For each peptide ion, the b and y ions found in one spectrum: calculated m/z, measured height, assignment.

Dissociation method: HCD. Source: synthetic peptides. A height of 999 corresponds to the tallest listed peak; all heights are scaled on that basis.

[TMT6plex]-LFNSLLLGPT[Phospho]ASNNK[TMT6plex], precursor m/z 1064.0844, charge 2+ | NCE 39
343.254 789 b1
376.276 370 y1
490.323 679 b2
604.366 589 b3
691.398 999 b4
762.431 410 y5
804.482 999 b5
917.566 929 b6
1030.650 380 b7
1087.671 230 b8
1097.519 40 y8

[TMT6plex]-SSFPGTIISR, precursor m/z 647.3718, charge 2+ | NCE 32
175.119 749 y1
262.151 120 y2
317.202 350 b1
375.235 70 y3
404.234 440 b2
488.319 60 y4
551.303 909 b3
589.367 30 y5
646.388 110 y6
705.377 190 b5
743.441 999 y7
806.425 859 b6
890.509 290 y8
919.509 879 b7
977.541 480 y9
1032.593 290 b8
1119.625 380 b9

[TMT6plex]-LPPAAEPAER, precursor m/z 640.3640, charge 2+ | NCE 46
175.119 749 y1
304.162 60 y2
343.254 470 b1
375.199 30 y3
420.714 30 y8²⁺
440.307 40 b2
469.241 10 y9²⁺
472.251 999 y4
601.294 70 y5
608.397 100 b4
672.331 180 y6
679.434 40 b5
743.368 220 y7
808.477 40 b6
840.421 270 y8
937.474 380 y9

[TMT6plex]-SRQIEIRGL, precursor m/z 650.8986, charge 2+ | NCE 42
132.102 80 y1
189.123 120 y2
317.202 100 b1
345.224 500 y3
357.727 40 b4²⁺
422.248 549 b5²⁺
458.309 999 y4
473.303 190 b2
478.790 70 b6²⁺
492.801 30 y8²⁺
556.841 220 b7²⁺
585.351 250 b8²⁺
587.351 100 y5
601.362 70 b3
700.435 90 y6
714.446 70 b4
828.494 150 y7
843.489 410 b5
956.573 90 b6

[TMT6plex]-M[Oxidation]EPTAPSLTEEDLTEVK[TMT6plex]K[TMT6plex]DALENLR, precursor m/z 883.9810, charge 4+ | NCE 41
175.119 450 y1
266.148 10 y4²⁺
288.203 90 y2
377.206 150 b1
402.246 270 y3
506.248 589 b2
515.656 20 y9³⁺
531.289 80 y4
548.678 50 y10³⁺
591.693 20 y11³⁺
594.351 50 y8²⁺
603.301 30 b3
625.375 50 y12³⁺
644.373 90 y5
663.070 220 y13³⁺
701.412 50 y14³⁺
704.349 360 b4
715.410 999 y6
772.980 120 y9²⁺
775.386 869 b5
787.441 40 y16³⁺
821.123 60 y17³⁺
822.514 210 y10²⁺
830.437 140 y7
858.818 20 y18³⁺
887.035 140 y11²⁺
920.179 70 y20³⁺
937.559 260 y12²⁺
943.859 20 y21³⁺
959.471 190 b7
994.101 370 y13²⁺
1044.559 30 b22³⁺
1051.615 190 y14²⁺
1072.555 40 b8
1116.136 170 y15²⁺
1173.602 30 b9
1180.657 140 y16²⁺
1187.695 80 y8
1231.181 230 y17²⁺
1287.723 60 y18²⁺
1331.239 80 y19²⁺
1379.766 100 y20²⁺
1544.952 30 y9

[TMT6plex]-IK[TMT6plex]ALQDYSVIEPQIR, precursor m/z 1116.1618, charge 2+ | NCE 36
175.119 360 y1
288.203 70 y2
343.254 210 b1
416.262 20 y3
513.314 999 y4
642.357 70 y5
645.895 200 b7²⁺
689.411 370 b8²⁺
700.512 320 b2
738.945 70 b9²⁺
755.441 40 y6
771.549 200 b3
795.487 20 b10²⁺
854.509 40 y7
860.008 20 b11²⁺
884.633 80 b4
941.541 50 y8
945.038 30 y14²⁺
1012.692 70 b5
1104.605 370 y9

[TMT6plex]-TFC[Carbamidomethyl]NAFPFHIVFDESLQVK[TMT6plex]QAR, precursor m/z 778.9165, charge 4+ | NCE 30
175.119 62 y1
579.861 62 y8²⁺
633.693 312 y14³⁺
644.383 250 y9²⁺
676.326 437 b9²⁺
701.896 125 y10²⁺
715.067 375 y16³⁺
732.868 187 b10²⁺
752.360 125 b4
764.090 62 y17³⁺
775.430 500 y11²⁺
782.403 125 b11²⁺
823.397 500 b5
824.965 999 y12²⁺
881.507 687 y13²⁺
913.450 62 b13²⁺
950.036 312 y14²⁺
970.465 624 b6
1023.570 125 y15²⁺
1072.097 562 y16²⁺
1214.587 250 b8

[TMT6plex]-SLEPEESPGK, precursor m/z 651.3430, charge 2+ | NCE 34
147.113 140 y1
204.134 170 y2
301.187 999 y3
317.202 50 b1
388.219 240 y4
430.286 90 b2
517.262 70 y5
559.329 589 b3
743.357 90 y7
785.424 230 b5
914.467 370 b6
1001.499 420 b7
1155.573 20 b9

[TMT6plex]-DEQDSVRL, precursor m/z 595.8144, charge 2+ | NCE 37
288.203 83 y2
345.197 291 b1
387.271 42 y3
474.240 166 b2
474.303 791 y4
530.267 333 b7²⁺
589.330 42 y5
602.298 166 b3
717.325 999 b4
804.357 458 b5
846.432 250 y7
903.426 166 b6

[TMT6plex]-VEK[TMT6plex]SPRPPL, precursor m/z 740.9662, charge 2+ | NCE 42
229.155 659 y2
326.207 999 y3
329.239 310 b1
451.789 180 b4²⁺
458.281 290 b2
482.309 30 y4
500.316 30 b5²⁺
512.329 180 y7²⁺
576.851 60 y8²⁺
578.366 599 b6²⁺
579.361 320 y5
626.893 40 b7²⁺
666.393 140 y6
675.419 50 b8²⁺
815.539 200 b3
902.571 130 b4
999.624 120 b5
1023.651 210 y7
1152.694 190 y8
1155.725 40 b6
1252.778 90 b7

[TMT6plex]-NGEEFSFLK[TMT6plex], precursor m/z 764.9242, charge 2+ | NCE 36
344.213 270 b1
376.276 999 y1
401.235 110 b2
489.360 250 y2
530.277 320 b3
636.428 180 y3
659.320 400 b4
723.460 250 y4
806.388 240 b5
870.529 200 y5
893.420 290 b6
999.571 110 y6
1040.489 200 b7
1128.614 30 y7
1153.573 140 b8
1185.635 110 y8

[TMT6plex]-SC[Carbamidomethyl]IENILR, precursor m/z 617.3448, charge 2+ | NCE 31
175.119 969 y1
288.203 90 y2
317.202 150 b1
401.287 40 y3
477.233 160 b2
515.330 490 y4
590.317 230 b3
644.373 140 y5
719.360 539 b4
757.457 100 y6
833.402 999 b5
917.487 240 y7
946.487 819 b6
1059.571 579 b7